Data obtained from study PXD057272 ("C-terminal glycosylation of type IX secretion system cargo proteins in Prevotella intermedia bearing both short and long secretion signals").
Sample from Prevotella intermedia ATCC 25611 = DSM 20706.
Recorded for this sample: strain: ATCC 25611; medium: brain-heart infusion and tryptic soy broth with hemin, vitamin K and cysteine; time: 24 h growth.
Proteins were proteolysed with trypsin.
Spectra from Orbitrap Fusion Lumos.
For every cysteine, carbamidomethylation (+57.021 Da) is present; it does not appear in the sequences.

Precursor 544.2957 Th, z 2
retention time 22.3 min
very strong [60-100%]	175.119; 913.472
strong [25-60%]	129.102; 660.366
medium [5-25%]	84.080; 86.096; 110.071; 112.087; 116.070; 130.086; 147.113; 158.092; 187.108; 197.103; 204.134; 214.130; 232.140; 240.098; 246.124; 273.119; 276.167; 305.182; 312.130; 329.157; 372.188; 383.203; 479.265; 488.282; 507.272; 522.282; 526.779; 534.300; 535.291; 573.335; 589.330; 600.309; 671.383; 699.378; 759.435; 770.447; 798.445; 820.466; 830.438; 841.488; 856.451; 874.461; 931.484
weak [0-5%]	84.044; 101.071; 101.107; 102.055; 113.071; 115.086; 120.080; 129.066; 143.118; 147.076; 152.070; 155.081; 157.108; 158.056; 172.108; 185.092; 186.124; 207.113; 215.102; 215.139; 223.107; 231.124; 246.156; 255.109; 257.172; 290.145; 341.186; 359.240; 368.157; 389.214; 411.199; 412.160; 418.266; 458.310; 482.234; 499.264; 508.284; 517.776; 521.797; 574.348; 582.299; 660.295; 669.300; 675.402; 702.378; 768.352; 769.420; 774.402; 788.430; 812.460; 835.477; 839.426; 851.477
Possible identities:
1) GRDVATVVDR (0.99)
Elemental formula: C44H78N16O16
Explained intensity: 56%
Bond coverage: 8 of 9
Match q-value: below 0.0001
Protein match: Uridine kinase (udk, A0A2G9IEV2)
Protein's organism: Prevotella intermedia
Order not shown by the fragments: G1-R2
Fragment matches: 175.119 = y1+; 290.145 = y2+; 389.214 = y3+; 488.282 = y4+; 589.330 = y5+; 660.366 = y6+; 759.435 = y7+; 874.461 = y8+; 214.130 = b2+; 329.157 = b3+; 499.264 = b5+; 600.309 = b6+; 699.378 = b7+; 798.445 = b8+; 913.472 = b9+; 157.108 = y1-H2O+; 158.092 = y1-NH3+; 273.119 = y2-NH3+; 372.188 = y3-NH3+; 856.451 = y8-H2O+; 507.272 = y9-NH3++; 197.103 = b2-NH3+; 312.130 = b3-NH3+; 411.199 = b4-NH3+; 482.234 = b5-NH3+; 582.299 = b6-H2O+; 341.186 = b7-H2O++; 671.383 = a7+; 770.447 = a8+; 535.291 = parent-H2O++; 187.108 = int DV-CO; 215.102 = int DV; 112.087 = Imm-R-NH3
Apparently also in the isolation window: EQQEDVIAR [z=2] - 246.156 = y2+; 359.240 = y3+; 458.310 = y4+; 573.335 = y5+; 702.378 = y6+; 830.438 = y7+